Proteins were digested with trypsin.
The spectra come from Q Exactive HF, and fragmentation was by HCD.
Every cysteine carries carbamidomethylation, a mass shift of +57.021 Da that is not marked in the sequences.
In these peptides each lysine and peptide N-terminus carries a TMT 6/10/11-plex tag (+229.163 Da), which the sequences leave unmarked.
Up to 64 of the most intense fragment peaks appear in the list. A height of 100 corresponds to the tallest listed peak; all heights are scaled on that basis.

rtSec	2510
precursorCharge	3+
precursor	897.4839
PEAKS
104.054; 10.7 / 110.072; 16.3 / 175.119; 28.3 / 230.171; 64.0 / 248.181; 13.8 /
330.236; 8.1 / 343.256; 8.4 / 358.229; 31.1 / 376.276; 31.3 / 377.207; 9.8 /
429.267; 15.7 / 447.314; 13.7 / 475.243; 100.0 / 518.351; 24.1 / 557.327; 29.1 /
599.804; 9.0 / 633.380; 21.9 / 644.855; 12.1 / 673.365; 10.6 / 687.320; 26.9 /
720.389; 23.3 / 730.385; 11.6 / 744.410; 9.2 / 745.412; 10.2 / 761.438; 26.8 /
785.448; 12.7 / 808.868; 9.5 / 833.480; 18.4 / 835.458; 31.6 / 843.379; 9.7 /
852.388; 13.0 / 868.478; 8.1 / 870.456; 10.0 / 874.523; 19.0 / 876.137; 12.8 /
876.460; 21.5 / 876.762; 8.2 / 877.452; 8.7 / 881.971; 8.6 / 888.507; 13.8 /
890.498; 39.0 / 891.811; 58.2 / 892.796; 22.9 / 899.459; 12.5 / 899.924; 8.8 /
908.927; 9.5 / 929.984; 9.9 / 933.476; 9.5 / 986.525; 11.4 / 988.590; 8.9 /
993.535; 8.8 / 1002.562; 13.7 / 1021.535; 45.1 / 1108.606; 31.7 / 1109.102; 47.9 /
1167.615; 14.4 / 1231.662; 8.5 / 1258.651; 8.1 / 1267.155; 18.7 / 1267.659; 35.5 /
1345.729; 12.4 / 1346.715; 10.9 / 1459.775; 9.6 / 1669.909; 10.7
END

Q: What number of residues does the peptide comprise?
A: Residues: 19.

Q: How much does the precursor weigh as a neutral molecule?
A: 2689.430 Da, where the mass equals 3 times (m/z − 1.00728).

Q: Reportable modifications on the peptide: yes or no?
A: No modifications to list.

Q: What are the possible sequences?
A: {"QAQYLGMPINGPFKPDHYR": "99%"}

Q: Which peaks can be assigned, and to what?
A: immonium M at 104.054, immonium H at 110.072, y1 at 175.119, intact tag at 230.171, a1 at 330.236, b1 at 358.229, b2 at 429.267, y3 at 475.243, b3 at 557.327, y8 2+ at 644.855, y9 2+ at 673.365, y5 at 687.320, b4 at 720.389, y10 2+ at 730.385, b5 at 833.480, y12 2+ at 835.458, b6 at 890.498, precursor-NH3 3+ at 891.811, a7 at 993.535, b14 2+ at 1002.562, b7 at 1021.535, b16 2+ at 1108.606, b16 2+ M+1 at 1109.102, b9 at 1231.662, b18 2+ at 1258.651, b10 at 1345.729, y10 at 1459.775, y12 at 1669.909

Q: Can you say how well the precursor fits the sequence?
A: The computed m/z is 897.4808; the error is therefore +3.5 ppm.

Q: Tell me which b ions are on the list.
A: b1, b2, b3, b4, b5, b6, b7, b9, b10, b14, b16 and b18.

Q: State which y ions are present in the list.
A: y1, y3, y5, y8, y9, y10 and y12.

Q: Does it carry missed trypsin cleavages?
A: There are none.